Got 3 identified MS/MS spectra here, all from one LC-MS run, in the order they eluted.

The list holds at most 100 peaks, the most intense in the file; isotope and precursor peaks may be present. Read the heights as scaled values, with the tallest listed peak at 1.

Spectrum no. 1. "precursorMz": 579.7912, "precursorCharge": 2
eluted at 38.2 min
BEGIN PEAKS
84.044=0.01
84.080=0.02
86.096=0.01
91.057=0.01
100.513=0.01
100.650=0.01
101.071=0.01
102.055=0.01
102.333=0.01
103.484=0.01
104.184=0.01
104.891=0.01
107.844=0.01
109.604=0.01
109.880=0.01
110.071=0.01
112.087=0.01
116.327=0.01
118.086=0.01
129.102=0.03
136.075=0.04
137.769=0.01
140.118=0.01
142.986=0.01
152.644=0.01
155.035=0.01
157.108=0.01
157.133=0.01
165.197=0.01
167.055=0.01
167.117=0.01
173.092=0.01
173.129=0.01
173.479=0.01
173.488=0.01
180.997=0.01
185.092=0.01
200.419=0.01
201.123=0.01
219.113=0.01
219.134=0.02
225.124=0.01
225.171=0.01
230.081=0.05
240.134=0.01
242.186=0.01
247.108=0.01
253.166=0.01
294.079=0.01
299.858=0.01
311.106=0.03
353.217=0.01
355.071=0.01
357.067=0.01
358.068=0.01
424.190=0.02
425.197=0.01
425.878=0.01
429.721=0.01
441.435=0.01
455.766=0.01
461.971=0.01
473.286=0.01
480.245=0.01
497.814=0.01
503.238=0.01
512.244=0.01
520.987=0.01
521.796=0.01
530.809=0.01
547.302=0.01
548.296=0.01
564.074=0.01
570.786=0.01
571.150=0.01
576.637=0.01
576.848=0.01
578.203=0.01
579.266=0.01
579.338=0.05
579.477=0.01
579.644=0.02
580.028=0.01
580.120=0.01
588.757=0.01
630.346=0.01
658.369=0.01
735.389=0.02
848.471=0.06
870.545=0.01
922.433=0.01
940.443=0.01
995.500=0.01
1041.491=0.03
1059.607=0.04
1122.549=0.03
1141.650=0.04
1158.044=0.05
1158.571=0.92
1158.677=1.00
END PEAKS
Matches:
- YM[+15.9949]IKEGTTTV (0.90)
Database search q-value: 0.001
Labelled peaks: 84.044 = immonium E-H2O, 84.080 = immonium K-NH3, 86.096 = immonium L/I, 102.055 = immonium E, 118.086 = y1, 136.075 = immonium Y, 201.123 = y2-H2O, 219.134 = y2, 247.108 = b2-CH4SO, 311.106 = b2, 424.190 = b3, 425.197 = b3 13C, 512.244 = b9-H2O 2+, 570.786 = parent-H2O 2+, 735.389 = y7, 848.471 = y8, 922.433 = b8-H2O, 940.443 = b8, 995.500 = y9, 1041.491 = b9, 1158.571 = parent

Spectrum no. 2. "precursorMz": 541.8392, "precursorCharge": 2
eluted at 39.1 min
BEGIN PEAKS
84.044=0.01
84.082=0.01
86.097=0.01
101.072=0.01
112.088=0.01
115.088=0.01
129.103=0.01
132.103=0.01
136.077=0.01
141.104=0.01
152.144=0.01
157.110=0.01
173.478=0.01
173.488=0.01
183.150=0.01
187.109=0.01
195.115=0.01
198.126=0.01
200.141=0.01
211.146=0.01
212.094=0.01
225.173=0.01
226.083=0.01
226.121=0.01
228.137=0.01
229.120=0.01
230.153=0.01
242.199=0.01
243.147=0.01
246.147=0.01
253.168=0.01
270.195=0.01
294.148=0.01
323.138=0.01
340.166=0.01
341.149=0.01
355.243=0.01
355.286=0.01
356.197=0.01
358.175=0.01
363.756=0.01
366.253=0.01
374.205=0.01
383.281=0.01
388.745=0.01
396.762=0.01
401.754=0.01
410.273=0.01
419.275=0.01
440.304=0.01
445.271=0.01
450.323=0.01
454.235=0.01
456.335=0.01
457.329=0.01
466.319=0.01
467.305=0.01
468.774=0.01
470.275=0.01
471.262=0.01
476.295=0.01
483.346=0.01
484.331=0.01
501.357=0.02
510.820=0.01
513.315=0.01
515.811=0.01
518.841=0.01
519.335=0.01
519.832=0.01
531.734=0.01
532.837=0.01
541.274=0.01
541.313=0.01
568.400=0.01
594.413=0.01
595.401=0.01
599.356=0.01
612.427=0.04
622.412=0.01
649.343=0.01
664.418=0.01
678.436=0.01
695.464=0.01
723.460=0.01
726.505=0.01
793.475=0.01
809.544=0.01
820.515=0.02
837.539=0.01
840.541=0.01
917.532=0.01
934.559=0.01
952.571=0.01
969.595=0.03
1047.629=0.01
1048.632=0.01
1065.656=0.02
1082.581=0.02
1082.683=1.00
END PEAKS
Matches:
- RLITKPQNL (0.90)
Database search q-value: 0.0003
Labelled peaks: 84.044 = immonium Q-NH3, 84.082 = immonium K-NH3, 86.097 = immonium L/I, 101.072 = immonium Q, 112.088 = immonium R-NH3, 132.103 = y1, 229.120 = y2-NH3, 242.199 = a2, 246.147 = y2, 253.168 = b2-NH3, 270.195 = b2, 355.243 = b6 2+, 355.286 = a3, 366.253 = b3-NH3, 374.205 = y3, 383.281 = b3, 419.275 = b7 2+, 454.235 = y4-NH3, 466.319 = b4-H2O, 467.305 = b4-NH3, 471.262 = y4, 476.295 = b8 2+, 484.331 = b4, 532.837 = parent-H2O 2+, 594.413 = b5-H2O, 595.401 = b5-NH3, 599.356 = y5, 612.427 = b5, 820.515 = b7-NH3, 837.539 = b7, 934.559 = b8-NH3

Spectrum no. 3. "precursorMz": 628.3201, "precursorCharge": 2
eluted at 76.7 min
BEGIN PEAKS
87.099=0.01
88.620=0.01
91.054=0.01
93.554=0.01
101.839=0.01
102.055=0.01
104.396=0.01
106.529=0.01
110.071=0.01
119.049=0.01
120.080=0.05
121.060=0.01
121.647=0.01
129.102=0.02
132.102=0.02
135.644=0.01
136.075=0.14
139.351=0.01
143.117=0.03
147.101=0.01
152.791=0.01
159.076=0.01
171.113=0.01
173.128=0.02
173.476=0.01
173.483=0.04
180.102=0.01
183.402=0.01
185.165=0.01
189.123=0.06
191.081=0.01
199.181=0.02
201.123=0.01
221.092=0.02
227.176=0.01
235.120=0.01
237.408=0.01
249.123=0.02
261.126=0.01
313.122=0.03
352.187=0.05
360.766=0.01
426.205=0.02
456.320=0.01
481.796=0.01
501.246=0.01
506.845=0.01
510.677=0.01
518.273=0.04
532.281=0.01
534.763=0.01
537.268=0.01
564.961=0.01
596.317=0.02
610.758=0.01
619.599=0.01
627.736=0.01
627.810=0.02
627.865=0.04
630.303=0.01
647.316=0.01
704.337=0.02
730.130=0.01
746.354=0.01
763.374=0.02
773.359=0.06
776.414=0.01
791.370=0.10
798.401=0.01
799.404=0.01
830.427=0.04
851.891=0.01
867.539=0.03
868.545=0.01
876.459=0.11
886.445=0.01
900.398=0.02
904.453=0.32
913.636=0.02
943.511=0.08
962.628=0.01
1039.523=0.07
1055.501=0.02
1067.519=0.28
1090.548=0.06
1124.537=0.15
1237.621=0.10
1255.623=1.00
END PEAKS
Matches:
- RFVDEGSLYGL (0.99)
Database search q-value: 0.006
Labelled peaks: 102.055 = immonium E, 120.080 = immonium F, 132.102 = y1, 136.075 = immonium Y, 171.113 = y2-H2O, 173.128 = internal-SL-CO, 189.123 = y2, 201.123 = internal-SL, 221.092 = internal-YG, 352.187 = y3, 501.246 = b4-NH3, 518.273 = b4, 647.316 = b5, 704.337 = b6, 763.374 = a7, 773.359 = b7-H2O, 791.370 = b7, 876.459 = a8, 886.445 = b8-H2O, 904.453 = b8, 1039.523 = a9, 1067.519 = b9, 1124.537 = b10

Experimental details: The sample derives from Homo sapiens. Recorded for this sample: run type: fraction series; strain: SK-N-MC expressing HLA-A*02:01; material: cells; health: Ewing sarcoma; treatment: untreated; extract: HLA class I peptides (bb7.2 immunoprecipitation); fraction: 5. No enzymatic digestion preceded the measurement of these peptides. Acquired on Orbitrap Fusion.